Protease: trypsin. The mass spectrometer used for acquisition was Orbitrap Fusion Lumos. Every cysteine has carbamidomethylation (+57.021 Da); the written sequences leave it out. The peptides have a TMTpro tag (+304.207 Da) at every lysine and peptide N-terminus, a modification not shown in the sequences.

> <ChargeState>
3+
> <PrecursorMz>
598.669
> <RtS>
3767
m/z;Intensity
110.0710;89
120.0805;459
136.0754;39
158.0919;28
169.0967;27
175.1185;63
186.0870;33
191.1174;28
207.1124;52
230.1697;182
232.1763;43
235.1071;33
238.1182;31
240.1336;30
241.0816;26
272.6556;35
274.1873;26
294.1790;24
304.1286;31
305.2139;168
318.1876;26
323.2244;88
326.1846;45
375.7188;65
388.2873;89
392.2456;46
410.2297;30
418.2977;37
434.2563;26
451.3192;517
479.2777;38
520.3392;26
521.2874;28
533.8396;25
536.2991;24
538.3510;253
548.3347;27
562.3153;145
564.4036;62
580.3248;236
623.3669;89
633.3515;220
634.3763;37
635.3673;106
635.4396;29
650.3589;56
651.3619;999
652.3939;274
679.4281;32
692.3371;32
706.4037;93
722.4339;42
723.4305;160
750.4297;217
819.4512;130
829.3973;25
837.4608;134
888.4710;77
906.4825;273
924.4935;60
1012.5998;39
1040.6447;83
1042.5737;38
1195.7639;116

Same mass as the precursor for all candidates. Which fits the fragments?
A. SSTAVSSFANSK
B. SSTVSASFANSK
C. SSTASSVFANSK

A: SSTAVSSFANSK.

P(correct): 99%
Fragment matches:
  120.0805 imm F
  158.0919 internal-AN-CO
  186.0870 internal-AN
  207.1124 internal-SF-CO
  235.1071 internal-SF
  305.2139 cleaved tag
  318.1876 y3-NH3++
  392.2456 b1
  451.3192 y1
  479.2777 b2
  520.3392 y2-H2O
  538.3510 y2
  562.3153 b3-H2O
  580.3248 b3
  623.3669 a4
  633.3515 b4-H2O
  635.3673 y3-NH3
  651.3619 b4
  652.3939 y3
  706.4037 y4-NH3
  722.4339 a5
  723.4305 y4
  750.4297 b5
  819.4512 b6-H2O
  837.4608 b6
  906.4825 b7-H2O
  924.4935 b7